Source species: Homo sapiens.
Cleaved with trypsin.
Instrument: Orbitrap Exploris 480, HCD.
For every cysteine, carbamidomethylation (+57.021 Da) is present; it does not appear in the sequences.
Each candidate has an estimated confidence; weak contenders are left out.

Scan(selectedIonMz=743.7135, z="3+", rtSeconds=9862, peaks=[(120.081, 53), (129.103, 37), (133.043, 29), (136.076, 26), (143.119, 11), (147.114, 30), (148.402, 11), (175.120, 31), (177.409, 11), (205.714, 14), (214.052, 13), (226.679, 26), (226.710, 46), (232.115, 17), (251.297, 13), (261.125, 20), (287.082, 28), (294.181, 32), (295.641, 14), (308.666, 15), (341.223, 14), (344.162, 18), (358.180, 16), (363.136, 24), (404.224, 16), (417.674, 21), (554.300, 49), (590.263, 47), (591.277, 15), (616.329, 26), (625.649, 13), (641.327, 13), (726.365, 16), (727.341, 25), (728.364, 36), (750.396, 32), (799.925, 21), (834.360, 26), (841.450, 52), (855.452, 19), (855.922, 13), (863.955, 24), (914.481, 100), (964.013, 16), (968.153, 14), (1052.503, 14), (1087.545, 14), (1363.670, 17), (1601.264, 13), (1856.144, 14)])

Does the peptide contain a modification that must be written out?
Yes, report oxidation on M2 and oxidation on M7.

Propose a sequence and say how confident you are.
* TM(+15.99)NLNPM(+15.99)ILTNILSSPYFK | 99%

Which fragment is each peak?
120.081 = imm(F), 841.450 = y7, 554.300 = y4, 590.263 = b5, 129.103 = y1-18, 728.364 = y6, 294.181 = y2, 147.114 = y1, 834.360 = b7, 136.076 = imm(Y), 363.136 = b3, 358.180 = internal PM(+15.99)I, 341.223 = internal NIL, 641.327 = y5